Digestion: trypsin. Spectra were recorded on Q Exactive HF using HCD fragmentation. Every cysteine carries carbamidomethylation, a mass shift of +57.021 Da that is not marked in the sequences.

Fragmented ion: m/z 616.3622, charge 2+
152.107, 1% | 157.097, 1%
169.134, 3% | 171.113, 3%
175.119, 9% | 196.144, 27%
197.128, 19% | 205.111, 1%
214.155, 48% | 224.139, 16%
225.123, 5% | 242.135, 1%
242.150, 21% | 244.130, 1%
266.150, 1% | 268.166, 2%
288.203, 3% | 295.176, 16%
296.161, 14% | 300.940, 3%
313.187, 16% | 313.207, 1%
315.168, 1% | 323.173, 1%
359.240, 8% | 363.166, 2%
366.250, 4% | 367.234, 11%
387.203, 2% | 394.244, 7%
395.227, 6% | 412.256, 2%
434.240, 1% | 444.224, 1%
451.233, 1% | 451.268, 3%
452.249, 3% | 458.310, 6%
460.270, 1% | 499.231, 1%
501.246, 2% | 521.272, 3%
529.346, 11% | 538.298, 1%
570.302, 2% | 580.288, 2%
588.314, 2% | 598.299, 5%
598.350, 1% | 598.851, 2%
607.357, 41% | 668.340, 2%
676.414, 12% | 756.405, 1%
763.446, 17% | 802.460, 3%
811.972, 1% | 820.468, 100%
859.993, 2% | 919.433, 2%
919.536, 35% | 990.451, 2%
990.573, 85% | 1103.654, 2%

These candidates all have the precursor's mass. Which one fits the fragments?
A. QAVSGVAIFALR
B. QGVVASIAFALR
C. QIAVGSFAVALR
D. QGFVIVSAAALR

C, peptide QIAVGSFAVALR. A count of matched b and y ions gives 4 for A, 4 for B, 15 for C and 5 for D.

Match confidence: 0.99
Fragment matches:
mz,ion
820.468,y8
990.573,y10
214.155,a2
607.357,precursor-H2O²⁺
919.536,y9
242.150,b2
763.446,y7
224.139,b2-H2O
313.187,b3
295.176,b3-H2O
296.161,b3-NH3
676.414,y6
529.346,y5
175.119,y1
359.240,y3
394.244,b4-H2O
458.310,y4
395.227,b4-NH3
225.123,b2-NH3
452.249,b5-NH3
802.460,y8-H2O
171.113,AV internal
451.268,b5-H2O
288.203,y2
412.256,b4
1103.654,y11
363.166,GSFA internal
157.097,VG internal
244.130,VGS internal
756.405,b8-H2O
538.298,b6-H2O
460.270,y9²⁺
315.168,AVGS internal